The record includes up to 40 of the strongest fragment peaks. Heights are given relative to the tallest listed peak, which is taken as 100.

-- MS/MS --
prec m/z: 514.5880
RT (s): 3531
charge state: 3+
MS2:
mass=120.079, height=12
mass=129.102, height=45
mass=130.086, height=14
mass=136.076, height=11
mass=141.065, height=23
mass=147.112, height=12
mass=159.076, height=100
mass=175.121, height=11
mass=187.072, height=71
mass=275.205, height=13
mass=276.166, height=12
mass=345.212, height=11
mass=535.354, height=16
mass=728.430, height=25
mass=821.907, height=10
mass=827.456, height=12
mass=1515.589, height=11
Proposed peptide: DAVGEENYEIFKK, 90%
PTMs: none | Chemical formula: C69H104N16O24 | Monoisotopic mass: 1540.7409 Da | Precursor error: +0.8 ppm | Matched intensity: 78% | Cleavages seen: 5 of 12 | Neutral mass: 1540.742 Da | Residues the ladder does not order: D1-A2, V3-N7, Y8-E9, I10-F11
Peak annotations:
- 120.079: imm F
- 129.102: y1-H2O
- 130.086: y1-NH3
- 136.076: imm Y
- 147.112: y1
- 159.076: a2
- 187.072: b2
- 275.205: y2
- 276.166: int(FK)
- 535.354: y4
- 827.456: y6

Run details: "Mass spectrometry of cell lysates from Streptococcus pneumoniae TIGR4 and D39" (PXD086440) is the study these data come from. Species in the dataset: Streptococcus pneumoniae TIGR4 and Streptococcus pneumoniae D39. Sample conditions: strain: TIGR4; genotype: wild type; material: cell lysate; extract: size-exclusion fractions 4-5, >10 kDa, SDS-PAGE band. Protein digestion was performed with trypsin. Instrument for these spectra: Q Exactive HF.